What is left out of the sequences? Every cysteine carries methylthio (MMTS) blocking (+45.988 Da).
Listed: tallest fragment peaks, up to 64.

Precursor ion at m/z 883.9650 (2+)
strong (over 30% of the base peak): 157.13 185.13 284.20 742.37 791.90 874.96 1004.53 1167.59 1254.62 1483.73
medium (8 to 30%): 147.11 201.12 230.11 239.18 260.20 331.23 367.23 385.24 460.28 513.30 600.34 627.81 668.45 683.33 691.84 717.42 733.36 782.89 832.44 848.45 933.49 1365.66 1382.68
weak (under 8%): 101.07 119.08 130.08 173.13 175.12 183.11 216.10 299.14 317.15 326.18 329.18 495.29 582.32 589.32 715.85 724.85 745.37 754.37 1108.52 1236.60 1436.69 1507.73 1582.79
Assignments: y1 +K 147.11, y2 +L 260.20, y3 +A 331.23, y4 +E 460.28, y5 +E 589.32, y6 +K 717.42, y7 +D 832.44, y8 +T 933.49, y9 +A 1004.53, y10 +Y 1167.59, y11 +S 1254.62, y11^2 627.81, y12 +Q 1382.68, y12^2 691.84, y13 +T 1483.73, y13^2 742.37, y14 +V 1582.79, y14^2 791.90, y15^2 +L 848.45, b2 +AL 185.13, b3 +V 284.20, b4 +T 385.24, b5 +Q 513.30, b6 +S 600.34, b13 1436.69, b14 +A 1507.73, b14^2 754.37, y12-NH3 1365.66, y12-NH3^2 683.33, y13-H2O^2 733.36, y14-H2O^2 782.89, b4-H2O 367.23, b5-H2O 495.29, b6-H2O 582.32, a2 157.13, precursor-H2O^2 874.96, internal VT-CO 173.13, internal VT-H2O 183.11, internal VT 201.12, internal QS 216.10, internal TQ 230.11, internal TQS-H2O 299.14, internal TQS 317.15, internal VTQ 329.18, imm. Q 101.07
Putative peptide: ALVTQSYATDKEEALK (0.99)
Modifications: none
Theoretical neutral mass: 1765.9098 Da
Precursor mass error: +3.2 ppm
Share of listed intensity explained: 94%
Bond coverage: 15 of 15
Neutral mass: 1765.915 Da
Stretches of unproven order: none

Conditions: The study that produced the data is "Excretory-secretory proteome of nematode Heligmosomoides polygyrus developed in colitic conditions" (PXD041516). Origin (species): Heligmosomoides polygyrus bakeri. Experimental condition: material: excretory-secretory products; time: L4 stage (6 days post infection). Digestion of the proteins employed trypsin. Acquired on LTQ Orbitrap Elite.